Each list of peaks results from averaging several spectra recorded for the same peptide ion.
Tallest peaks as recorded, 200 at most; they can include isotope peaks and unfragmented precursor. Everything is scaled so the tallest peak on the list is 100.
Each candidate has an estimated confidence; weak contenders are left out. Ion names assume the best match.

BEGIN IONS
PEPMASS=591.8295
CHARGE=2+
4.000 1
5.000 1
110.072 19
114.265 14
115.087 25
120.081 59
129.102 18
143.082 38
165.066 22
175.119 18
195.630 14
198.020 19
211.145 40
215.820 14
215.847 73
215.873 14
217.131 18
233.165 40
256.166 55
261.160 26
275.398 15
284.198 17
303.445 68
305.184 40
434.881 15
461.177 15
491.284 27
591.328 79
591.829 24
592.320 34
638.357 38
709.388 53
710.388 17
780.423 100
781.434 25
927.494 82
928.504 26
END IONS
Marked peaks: 305.18 = y3 +TGK | 491.28 = y5 +SV | 638.36 = y6 +F | 709.39 = y7 +A | 780.42 = y8 +A | 927.49 = y9 +F | 143.08 = b2 +AA | 256.17 = b3 +L | 129.10 = y1-H2O | 115.09 = a2 | 591.83 = precursor 2+ | 233.17 = internal-LF-CO | 261.16 = internal-LF | 120.08 = imm F | 710.39 = y7 M+1 | 781.43 = y8 M+1 | 928.50 = y9 M+1
Sequence: AALFAAFSVTGK (0.99)
Modified residues: none; Molecular formula: C56H87N13O15; Monoisotopic mass: 1181.6445 Da; Backbone bonds with an ion: 7 of 11

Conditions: The sample comes from Escherichia coli. The spectra were recorded with HCD fragmentation.